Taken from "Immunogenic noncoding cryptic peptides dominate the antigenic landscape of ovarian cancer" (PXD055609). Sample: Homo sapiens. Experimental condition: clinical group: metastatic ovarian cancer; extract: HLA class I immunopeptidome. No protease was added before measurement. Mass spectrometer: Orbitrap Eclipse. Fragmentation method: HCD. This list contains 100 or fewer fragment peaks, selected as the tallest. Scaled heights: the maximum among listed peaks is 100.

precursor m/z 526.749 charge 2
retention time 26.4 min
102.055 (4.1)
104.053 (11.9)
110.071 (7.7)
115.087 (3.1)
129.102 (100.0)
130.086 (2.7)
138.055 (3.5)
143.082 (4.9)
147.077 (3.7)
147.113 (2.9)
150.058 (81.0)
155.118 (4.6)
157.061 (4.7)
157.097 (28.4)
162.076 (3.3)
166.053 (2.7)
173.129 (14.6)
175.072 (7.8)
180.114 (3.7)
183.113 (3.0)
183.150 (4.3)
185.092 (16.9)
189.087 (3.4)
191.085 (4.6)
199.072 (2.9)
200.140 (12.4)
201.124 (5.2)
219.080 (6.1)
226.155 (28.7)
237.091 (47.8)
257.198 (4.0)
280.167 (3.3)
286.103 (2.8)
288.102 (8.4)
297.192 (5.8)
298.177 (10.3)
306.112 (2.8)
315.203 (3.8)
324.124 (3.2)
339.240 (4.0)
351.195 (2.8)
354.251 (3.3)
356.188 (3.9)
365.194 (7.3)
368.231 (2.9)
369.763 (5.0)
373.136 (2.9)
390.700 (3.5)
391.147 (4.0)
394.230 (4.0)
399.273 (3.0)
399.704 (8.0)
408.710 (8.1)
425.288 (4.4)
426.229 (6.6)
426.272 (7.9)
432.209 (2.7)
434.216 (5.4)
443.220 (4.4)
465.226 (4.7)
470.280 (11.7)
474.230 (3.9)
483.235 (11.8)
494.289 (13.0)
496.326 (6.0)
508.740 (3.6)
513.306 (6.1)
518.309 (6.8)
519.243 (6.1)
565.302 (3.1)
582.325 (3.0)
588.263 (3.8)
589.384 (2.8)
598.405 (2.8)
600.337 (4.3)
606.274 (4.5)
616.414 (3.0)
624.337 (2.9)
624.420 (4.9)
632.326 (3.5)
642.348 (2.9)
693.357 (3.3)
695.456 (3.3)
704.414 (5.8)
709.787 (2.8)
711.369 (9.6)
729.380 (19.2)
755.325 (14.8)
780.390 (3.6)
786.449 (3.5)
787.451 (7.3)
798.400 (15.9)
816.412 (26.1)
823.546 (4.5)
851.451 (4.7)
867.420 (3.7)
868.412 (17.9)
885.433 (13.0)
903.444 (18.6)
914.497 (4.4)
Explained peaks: 150.058 (y1 +M); 237.091 (y2 +S); 324.124 (y3 +S); 755.325 (y7); 868.412 (y8 +L); 483.235 (y9++ +P); 185.092 (b2 +SP); 298.177 (b3 +L); 426.272 (b4 +K); 513.306 (b5 +S); 600.337 (b6 +S); 729.380 (b7 +E); 365.194 (b7++); 816.412 (b8 +S); 408.710 (b8++); 903.444 (b9 +S); 219.080 (y2-H2O); 306.112 (y3-H2O); 474.230 (y9-H2O++); 280.167 (b3-H2O); 582.325 (b6-H2O); 711.369 (b7-H2O); 356.188 (b7-H2O++); 798.400 (b8-H2O); 399.704 (b8-H2O++); 885.433 (b9-H2O); 443.220 (b9-H2O++); 157.097 (a2); 147.077 (internal SS-CO); 157.061 (internal SS-H2O); 175.072 (internal SS); 339.240 (internal PLK); 391.147 (internal SSES); 432.209 (internal KSSE); 642.348 (internal PLKSSE); 102.055 (E immonium); 104.053 (M immonium)
Best match: SPLKSSESSM
Conf.: confident, 99%
Modifications: none; Molecular formula: C42H73N11O18S; Calculated mass: 1051.4856 Da; Bonds covered: 9 of 9; Protein: E3 ubiquitin-protein ligase MYLIP (MYLIP, Q8WY64); Position in protein: 349-358; Measured neutral mass: 1051.483 Da; Stretches of unproven order: none